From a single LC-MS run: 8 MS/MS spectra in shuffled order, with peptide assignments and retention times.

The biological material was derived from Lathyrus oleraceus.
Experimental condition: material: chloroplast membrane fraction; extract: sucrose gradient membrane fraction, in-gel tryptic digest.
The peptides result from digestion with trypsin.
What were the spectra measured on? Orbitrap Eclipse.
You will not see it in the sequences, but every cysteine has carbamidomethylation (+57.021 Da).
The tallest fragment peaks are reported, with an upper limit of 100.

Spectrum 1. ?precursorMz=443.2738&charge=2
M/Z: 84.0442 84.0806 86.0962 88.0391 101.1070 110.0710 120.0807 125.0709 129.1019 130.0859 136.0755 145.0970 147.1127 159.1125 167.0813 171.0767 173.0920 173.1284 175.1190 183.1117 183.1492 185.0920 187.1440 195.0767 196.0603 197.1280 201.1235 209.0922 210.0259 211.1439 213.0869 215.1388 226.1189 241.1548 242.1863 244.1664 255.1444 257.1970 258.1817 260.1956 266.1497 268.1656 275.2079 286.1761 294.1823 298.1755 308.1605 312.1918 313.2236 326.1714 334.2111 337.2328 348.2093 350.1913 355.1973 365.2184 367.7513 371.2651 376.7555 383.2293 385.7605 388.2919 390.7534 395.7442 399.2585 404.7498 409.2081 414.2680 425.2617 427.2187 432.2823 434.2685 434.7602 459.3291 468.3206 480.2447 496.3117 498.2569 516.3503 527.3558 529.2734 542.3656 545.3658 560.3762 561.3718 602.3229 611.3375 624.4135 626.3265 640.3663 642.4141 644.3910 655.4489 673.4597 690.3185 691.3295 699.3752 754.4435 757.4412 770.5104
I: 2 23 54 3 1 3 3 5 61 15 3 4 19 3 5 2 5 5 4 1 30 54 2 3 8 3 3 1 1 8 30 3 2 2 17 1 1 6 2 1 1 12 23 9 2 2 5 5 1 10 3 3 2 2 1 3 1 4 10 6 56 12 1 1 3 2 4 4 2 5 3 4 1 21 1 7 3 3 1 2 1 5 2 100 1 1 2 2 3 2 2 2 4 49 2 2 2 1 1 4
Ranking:
#1 DPITALKK (99%)
Marked peaks: 84.0806: immonium K-NH3; 86.0962: immonium L/I; 88.0391: a_1; 101.1070: immonium K; 129.1019: y_1-H2O; 130.0859: y_1-NH3; 145.0970: int TA-CO; 147.1127: y_1; 173.0920: int TA; 183.1492: int PI-CO; 185.0920: a_2; 187.1440: int IT-CO; 195.0767: b_2-H2O; 197.1280: int IT-H2O; 211.1439: int PI; 213.0869: b_2; 215.1388: int IT; 242.1863: int LK; 257.1970: y_2-H2O; 258.1817: y_2-NH3; 268.1656: int ITA-H2O; 275.2079: y_2; 286.1761: int ITA; 294.1823: int PIT-H2O; 298.1755: a_3; 308.1605: b_3-H2O; 312.1918: int PIT; 313.2236: int ALK; 326.1714: b_3; 337.2328: y_6++; 371.2651: y_3-NH3; 376.7555: y_7-H2O++; 383.2293: int PITA; 385.7605: y_7++; 388.2919: y_3; 399.2585: int ITAL; 409.2081: b_4-H2O; 414.2680: int TALK; 427.2187: b_4; 434.2685: p-H2O++; 434.7602: p-NH3++; 459.3291: y_4; 480.2447: b_5-H2O; 496.3117: int PITAL; 498.2569: b_5; 542.3656: y_5-H2O; 560.3762: y_5; 611.3375: b_6; 655.4489: y_6-H2O; 673.4597: y_6; 770.5104: y_7
RT (min): 22.7

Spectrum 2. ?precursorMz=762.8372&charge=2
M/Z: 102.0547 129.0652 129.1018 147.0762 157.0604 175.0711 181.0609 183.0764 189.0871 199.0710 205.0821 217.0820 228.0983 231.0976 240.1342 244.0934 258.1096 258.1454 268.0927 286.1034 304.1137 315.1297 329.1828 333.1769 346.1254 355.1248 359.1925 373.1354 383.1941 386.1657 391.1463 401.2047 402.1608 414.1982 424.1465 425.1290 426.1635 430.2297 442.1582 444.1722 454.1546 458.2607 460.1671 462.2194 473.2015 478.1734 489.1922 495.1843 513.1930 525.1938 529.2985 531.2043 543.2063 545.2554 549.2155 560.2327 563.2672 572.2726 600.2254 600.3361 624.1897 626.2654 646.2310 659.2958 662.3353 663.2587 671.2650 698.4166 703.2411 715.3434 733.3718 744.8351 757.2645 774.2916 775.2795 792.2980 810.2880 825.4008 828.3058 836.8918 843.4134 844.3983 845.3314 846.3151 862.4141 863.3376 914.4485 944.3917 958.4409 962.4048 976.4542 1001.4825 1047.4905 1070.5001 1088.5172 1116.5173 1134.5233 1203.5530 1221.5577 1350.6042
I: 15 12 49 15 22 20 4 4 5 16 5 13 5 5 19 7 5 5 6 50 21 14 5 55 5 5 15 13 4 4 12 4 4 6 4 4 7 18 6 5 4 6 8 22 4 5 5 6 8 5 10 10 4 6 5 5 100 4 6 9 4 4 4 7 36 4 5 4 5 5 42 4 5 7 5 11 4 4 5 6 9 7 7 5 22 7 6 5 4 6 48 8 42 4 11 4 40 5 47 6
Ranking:
#1 SSESSANEAVTEKAD (99%)
Marked peaks: 102.0547: immonium E; 147.0762: a_2; 157.0604: b_2-H2O; 175.0711: b_2; 189.0871: int SE-CO; 199.0710: int SE-H2O; 205.0821: y_2; 217.0820: int SE; 231.0976: int TE; 240.1342: int EK-H2O; 244.0934: int NE; 258.1454: int EK; 286.1034: b_3-H2O; 304.1137: b_3; 315.1297: int ANE; 329.1828: int EKA; 333.1769: y_3; 359.1925: int TEK; 373.1354: b_4-H2O; 386.1657: int ANEA; 391.1463: b_4; 401.2047: int EAVT; 402.1608: int SANE; 414.1982: int NEAV; 430.2297: int TEKA; 458.2607: int VTEK; 460.1671: b_5-H2O; 462.2194: y_4; 478.1734: b_5; 531.2043: b_6-H2O; 545.2554: y_5-H2O; 549.2155: b_6; 563.2672: y_5; 646.2310: b_7-NH3; 662.3353: y_6; 663.2587: b_7; 733.3718: y_7; 774.2916: b_8-H2O; 775.2795: b_8-NH3; 792.2980: b_8; 844.3983: y_8-H2O; 845.3314: b_9-H2O; 846.3151: b_9-NH3; 862.4141: y_8; 863.3376: b_9; 944.3917: b_10-H2O; 958.4409: y_9-H2O; 962.4048: b_10; 976.4542: y_9; 1047.4905: y_10; 1116.5173: y_11-H2O; 1134.5233: y_11; 1203.5530: y_12-H2O; 1221.5577: y_12; 1350.6042: y_13
RT (min): 15.7

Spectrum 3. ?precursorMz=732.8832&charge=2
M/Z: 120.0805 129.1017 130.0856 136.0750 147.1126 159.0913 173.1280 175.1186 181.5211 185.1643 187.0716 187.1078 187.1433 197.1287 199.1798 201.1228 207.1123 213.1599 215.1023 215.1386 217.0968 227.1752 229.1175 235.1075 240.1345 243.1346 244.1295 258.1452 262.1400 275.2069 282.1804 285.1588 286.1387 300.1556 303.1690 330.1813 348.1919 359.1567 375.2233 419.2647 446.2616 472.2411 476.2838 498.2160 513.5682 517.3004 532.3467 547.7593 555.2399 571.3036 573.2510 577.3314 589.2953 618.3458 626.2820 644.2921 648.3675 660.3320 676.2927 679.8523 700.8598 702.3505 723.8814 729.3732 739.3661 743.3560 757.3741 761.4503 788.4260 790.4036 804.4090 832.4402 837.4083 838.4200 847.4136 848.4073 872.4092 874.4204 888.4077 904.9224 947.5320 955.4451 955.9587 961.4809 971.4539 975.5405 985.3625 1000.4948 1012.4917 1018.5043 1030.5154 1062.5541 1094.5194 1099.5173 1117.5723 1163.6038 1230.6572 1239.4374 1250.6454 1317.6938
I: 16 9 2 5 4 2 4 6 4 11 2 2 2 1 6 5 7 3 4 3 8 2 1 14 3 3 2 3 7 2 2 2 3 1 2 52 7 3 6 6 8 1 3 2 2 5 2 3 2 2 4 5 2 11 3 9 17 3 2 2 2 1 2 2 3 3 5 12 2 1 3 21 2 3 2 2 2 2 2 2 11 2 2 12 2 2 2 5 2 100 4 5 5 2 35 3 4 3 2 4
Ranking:
#1 FSLVGEVDTAAIDK (99%)
Marked peaks: 120.0805: immonium F; 129.1017: y_1-H2O; 130.0856: y_1-NH3; 147.1126: y_1; 173.1280: int SL-CO; 185.1643: int LV-CO; 187.0716: int GE; 201.1228: int SL; 207.1123: a_2; 213.1599: int LV; 217.0968: b_2-H2O; 229.1175: int EV; 235.1075: b_2; 244.1295: y_2-H2O; 262.1400: y_2; 286.1387: int VGE; 300.1556: int AID; 330.1813: b_3-H2O; 348.1919: b_3; 359.1567: int DTAA; 375.2233: y_3; 446.2616: y_4; 472.2411: y_9-H2O++; 517.3004: y_5; 618.3458: y_6; 723.8814: p-H2O++; 832.4402: y_8; 847.4136: b_8; 961.4809: y_9; 1000.4948: y_10-H2O; 1018.5043: y_10; 1117.5723: y_11; 1230.6572: y_12; 1317.6938: y_13
Likely co-fragmented peptide: VDSTDWIATSLTR/2 at m/z 732.87, with 175.1186: y_1; 215.1023: b_2; 476.2838: y_4; 577.3314: y_5; 648.3675: y_6; 761.4503: y_7; 888.4077: b_8; 947.5320: y_8; 1062.5541: y_9; 1163.6038: y_10
RT (min): 79.7

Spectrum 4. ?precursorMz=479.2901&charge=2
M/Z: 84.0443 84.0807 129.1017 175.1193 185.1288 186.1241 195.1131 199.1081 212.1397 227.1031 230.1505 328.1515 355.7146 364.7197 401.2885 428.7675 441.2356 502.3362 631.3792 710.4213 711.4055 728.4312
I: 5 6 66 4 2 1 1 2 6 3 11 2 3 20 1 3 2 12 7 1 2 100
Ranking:
#1 TKPETILR (99%)
Marked peaks: 84.0443: immonium E-H2O; 84.0807: immonium K-NH3; 175.1193: y_1; 199.1081: int PE-CO; 212.1397: b_2-H2O; 227.1031: int PE; 230.1505: b_2; 328.1515: int PET; 355.7146: y_6-H2O++; 364.7197: y_6++; 401.2885: y_3; 428.7675: y_7++; 441.2356: int PETI; 502.3362: y_4; 631.3792: y_5; 710.4213: y_6-H2O; 711.4055: y_6-NH3; 728.4312: y_6
RT (min): 16.8

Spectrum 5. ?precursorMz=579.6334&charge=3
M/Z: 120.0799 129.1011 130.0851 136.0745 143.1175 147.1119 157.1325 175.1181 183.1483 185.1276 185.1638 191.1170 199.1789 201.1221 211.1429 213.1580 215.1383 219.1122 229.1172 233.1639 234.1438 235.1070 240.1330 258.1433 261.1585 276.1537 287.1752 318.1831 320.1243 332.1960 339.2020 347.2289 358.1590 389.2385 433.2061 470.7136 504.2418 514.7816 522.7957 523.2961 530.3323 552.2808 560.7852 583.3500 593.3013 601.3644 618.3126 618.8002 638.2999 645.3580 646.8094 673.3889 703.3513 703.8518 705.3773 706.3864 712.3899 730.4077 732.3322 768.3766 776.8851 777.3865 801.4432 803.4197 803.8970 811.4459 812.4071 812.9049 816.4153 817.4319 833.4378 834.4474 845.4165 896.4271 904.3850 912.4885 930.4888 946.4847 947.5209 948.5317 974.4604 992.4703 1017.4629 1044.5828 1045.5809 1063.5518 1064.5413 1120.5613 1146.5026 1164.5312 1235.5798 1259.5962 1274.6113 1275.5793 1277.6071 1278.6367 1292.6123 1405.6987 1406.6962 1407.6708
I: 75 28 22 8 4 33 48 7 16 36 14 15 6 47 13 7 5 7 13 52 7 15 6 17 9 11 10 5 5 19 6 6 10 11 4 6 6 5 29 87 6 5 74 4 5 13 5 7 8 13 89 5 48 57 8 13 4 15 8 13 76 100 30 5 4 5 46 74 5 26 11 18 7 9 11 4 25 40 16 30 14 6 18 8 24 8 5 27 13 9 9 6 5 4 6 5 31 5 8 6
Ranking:
#1 IAFIGDGPYREELEK (99%)
Marked peaks: 120.0799: immonium F; 129.1011: y_1-H2O; 130.0851: y_1-NH3; 136.0745: immonium Y; 147.1119: y_1; 157.1325: a_2; 185.1276: b_2; 258.1433: y_2-H2O; 276.1537: y_2; 318.1831: int FIG; 332.1960: b_3; 389.2385: y_3; 433.2061: int FIGD; 552.2808: y_9-NH3++; 560.7852: y_9++; 638.2999: y_11-NH3++; 646.8094: y_11++; 703.3513: y_12++; 703.8518: y_12++ 13C; 768.3766: y_13-NH3++; 776.8851: y_13++; 777.3865: y_13++ 13C; 803.4197: y_6; 803.8970: y_14-NH3++; 812.4071: y_14++; 812.9049: y_14++ 13C; 1063.5518: y_8; 1120.5613: y_9; 1235.5798: y_10; 1274.6113: y_11-H2O; 1275.5793: y_11-NH3; 1292.6123: y_11; 1405.6987: y_12; 1406.6962: y_12 13C
RT (min): 69.0

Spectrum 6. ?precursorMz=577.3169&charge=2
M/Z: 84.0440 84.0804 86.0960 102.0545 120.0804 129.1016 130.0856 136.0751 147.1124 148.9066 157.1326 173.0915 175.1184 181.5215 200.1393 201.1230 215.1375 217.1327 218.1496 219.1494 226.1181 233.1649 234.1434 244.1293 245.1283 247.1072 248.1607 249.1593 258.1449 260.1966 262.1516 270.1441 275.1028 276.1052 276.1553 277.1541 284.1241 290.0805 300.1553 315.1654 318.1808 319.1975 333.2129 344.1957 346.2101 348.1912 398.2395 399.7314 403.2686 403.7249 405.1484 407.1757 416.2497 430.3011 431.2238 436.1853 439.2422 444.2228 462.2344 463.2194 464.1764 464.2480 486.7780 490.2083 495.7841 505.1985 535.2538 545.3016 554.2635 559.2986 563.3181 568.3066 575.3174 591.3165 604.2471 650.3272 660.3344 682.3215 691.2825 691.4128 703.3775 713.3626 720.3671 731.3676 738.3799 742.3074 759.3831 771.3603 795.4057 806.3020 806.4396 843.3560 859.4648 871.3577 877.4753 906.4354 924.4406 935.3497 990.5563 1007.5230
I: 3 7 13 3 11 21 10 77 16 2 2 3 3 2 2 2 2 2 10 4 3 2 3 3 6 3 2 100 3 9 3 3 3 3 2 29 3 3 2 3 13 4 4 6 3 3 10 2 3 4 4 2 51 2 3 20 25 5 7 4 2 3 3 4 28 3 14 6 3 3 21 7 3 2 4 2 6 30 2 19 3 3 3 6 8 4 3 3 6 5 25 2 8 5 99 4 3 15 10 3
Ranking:
#1 YLADKFPTAK (99%)
Marked peaks: 84.0804: immonium K-NH3; 86.0960: immonium L/I; 120.0804: immonium F; 129.1016: y_1-H2O; 130.0856: y_1-NH3; 136.0751: immonium Y; 147.1124: y_1; 173.0915: int TA; 200.1393: y_2-H2O; 201.1230: y_2-NH3; 217.1327: int FP-CO; 218.1496: y_2; 244.1293: int DK; 245.1283: int FP; 249.1593: a_2; 270.1441: int PTA; 277.1541: b_2; 300.1553: int LAD; 315.1654: int ADK; 319.1975: y_3; 346.2101: y_6++; 348.1912: b_3; 398.2395: y_4-H2O; 403.7249: y_7++; 416.2497: y_4; 439.2422: y_8++; 462.2344: int ADKF; 463.2194: b_4; 486.7780: y_9-H2O++; 495.7841: y_9++; 563.3181: y_5; 568.3066: p-H2O++; 591.3165: b_5; 691.4128: y_6; 720.3671: b_6-H2O; 738.3799: b_6; 806.4396: y_7; 859.4648: y_8-H2O; 877.4753: y_8; 990.5563: y_9; 1007.5230: b_9
RT (min): 34.4

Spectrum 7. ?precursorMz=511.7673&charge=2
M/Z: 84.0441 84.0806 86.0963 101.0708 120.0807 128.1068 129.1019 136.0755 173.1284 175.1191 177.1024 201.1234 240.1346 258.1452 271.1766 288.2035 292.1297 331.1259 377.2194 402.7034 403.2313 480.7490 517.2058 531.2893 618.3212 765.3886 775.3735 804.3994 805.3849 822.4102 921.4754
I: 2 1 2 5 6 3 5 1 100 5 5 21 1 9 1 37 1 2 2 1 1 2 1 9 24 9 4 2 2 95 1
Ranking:
#1 TVGFSGADIR (99%)
Marked peaks: 86.0963: immonium L/I; 120.0807: immonium F; 173.1284: a_2; 175.1191: y_1; 201.1234: b_2; 240.1346: b_3-H2O; 258.1452: b_3; 271.1766: y_2-NH3; 288.2035: y_2; 292.1297: int GFS; 331.1259: int SGAD; 402.7034: y_8-H2O++; 403.2313: y_3; 531.2893: y_5; 618.3212: y_6; 765.3886: y_7; 804.3994: y_8-H2O; 805.3849: y_8-NH3; 822.4102: y_8; 921.4754: y_9
RT (min): 43.6

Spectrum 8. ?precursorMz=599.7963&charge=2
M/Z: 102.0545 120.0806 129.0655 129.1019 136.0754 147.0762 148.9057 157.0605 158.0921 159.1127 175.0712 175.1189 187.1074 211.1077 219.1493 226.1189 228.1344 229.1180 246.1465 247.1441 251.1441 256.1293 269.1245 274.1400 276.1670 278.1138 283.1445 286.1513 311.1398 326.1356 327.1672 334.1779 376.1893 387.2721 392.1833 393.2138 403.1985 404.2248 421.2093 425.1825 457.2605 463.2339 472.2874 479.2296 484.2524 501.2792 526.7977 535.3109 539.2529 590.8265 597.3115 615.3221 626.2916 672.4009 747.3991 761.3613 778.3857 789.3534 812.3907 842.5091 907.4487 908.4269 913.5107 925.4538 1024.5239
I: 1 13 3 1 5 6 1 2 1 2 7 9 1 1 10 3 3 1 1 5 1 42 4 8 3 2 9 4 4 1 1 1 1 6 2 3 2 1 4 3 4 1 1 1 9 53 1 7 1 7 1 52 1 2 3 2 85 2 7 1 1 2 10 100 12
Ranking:
#1 SSVFYNPQTR (99%)
Marked peaks: 120.0806: immonium F; 136.0754: immonium Y; 147.0762: a_2; 157.0605: b_2-H2O; 158.0921: y_1-NH3; 159.1127: int SV-CO; 175.0712: b_2; 175.1189: y_1; 187.1074: int SV; 219.1493: int VF-CO; 226.1189: int PQ; 246.1465: a_3; 247.1441: int VF; 256.1293: b_3-H2O; 274.1400: b_3; 276.1670: y_2; 278.1138: int YN; 283.1445: int FY-CO; 311.1398: int FY; 327.1672: int PQT; 334.1779: int SVF; 393.2138: a_4; 403.1985: b_4-H2O; 404.2248: y_3; 421.2093: b_4; 425.1825: int FYN; 463.2339: y_7++; 484.2524: y_4-NH3; 501.2792: y_4; 597.3115: y_5-H2O; 615.3221: y_5; 761.3613: y_6-NH3; 778.3857: y_6; 907.4487: y_7-H2O; 908.4269: y_7-NH3; 925.4538: y_7; 1024.5239: y_8
RT (min): 36.1